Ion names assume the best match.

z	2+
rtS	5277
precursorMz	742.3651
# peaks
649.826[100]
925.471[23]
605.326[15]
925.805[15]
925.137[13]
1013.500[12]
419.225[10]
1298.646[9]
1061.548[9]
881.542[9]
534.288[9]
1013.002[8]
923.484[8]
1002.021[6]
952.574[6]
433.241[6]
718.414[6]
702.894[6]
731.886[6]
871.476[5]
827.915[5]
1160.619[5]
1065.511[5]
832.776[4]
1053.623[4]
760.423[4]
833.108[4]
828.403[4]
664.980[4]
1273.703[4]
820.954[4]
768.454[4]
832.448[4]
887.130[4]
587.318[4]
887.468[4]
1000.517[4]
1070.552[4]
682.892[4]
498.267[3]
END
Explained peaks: {"419.225": "y4", "760.423": "y7", "923.484": "y8", "1070.552": "y9", "1298.646": "y11", "649.826": "y11^2+", "1065.511": "b9"}
Candidate: NAPMFYDLLSQGK (90%)
Modified residues: none | Formula: C67H102N16O20S | Theoretical neutral mass: 1482.7177 Da | Matched intensity: 39% | Bonds covered: 5 of 12 | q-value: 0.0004 | Measured neutral mass: 1482.716 Da

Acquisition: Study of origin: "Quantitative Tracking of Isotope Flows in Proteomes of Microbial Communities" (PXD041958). Recorded for this sample: organism: acid mine drainage microbial community; material: biofilm; time: time point 0; setting: laboratory bioreactor, 40 °C, aerobic. Proteins were digested with trypsin. The peptide ions were fragmented by CID; the mass spectrometer was LTQ Orbitrap Velos.